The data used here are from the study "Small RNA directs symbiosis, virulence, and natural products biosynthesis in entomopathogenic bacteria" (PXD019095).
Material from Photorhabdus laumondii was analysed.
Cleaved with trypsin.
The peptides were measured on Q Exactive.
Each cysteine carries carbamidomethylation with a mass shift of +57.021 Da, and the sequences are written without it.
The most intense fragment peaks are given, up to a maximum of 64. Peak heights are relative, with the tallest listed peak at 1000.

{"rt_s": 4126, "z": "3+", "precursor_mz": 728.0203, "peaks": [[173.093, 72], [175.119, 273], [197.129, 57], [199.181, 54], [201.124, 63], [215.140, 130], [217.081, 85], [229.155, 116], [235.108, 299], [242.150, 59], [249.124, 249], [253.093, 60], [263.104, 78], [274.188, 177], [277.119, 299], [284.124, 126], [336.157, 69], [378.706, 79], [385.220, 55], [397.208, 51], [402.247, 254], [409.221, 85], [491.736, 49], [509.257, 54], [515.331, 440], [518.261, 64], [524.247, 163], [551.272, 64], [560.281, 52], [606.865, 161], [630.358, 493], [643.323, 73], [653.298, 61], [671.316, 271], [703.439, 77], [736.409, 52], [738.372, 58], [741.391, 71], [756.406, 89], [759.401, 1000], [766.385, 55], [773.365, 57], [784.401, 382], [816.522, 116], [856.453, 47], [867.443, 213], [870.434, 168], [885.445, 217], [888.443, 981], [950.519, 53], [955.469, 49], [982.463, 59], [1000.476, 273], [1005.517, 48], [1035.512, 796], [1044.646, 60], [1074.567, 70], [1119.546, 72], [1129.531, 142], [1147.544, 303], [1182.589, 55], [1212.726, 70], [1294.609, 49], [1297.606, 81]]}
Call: GTLHDFLTN(+0.98)FFEEDLQVR [secure, 99%]
PTMs: deamidation on N9
Calculated mass: 2181.0378 Da
Precursor error: +0.6 ppm
Intensity explained: 84%
Backbone bonds with an ion: 14 of 17
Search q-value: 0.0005
Protein match: Phenylalanine--tRNA ligase alpha subunit (pheS, Q7N3Q0)
Species: Photorhabdus laumondii
Neutral mass: 2181.039 Da
Ion assignments:
175.119	y1
197.129	internal-TL-18
215.140	internal-TL
217.081	internal-TN(+0.98)
235.108	internal-DF-28
242.150	internal-LQ
249.124	internal-FE-28
253.093	internal-HD
263.104	internal-DF
274.188	y2
277.119	internal-FE
385.220	y3-17
402.247	y3
409.221	b4
491.736	b9-18^2+
509.257	y8-18^2+
515.331	y4
518.261	y8^2+
524.247	b5
630.358	y5
643.323	a6
671.316	b6
741.391	y6-18
756.406	a7
759.401	y6
766.385	b7-18
784.401	b7
867.443	b8-18
870.434	y7-18
885.445	b8
888.443	y7
982.463	b9-18
1000.476	b9
1035.512	y8
1119.546	a10
1129.531	b10-18
1147.544	b10
1182.589	y9
1294.609	b11
1297.606	y10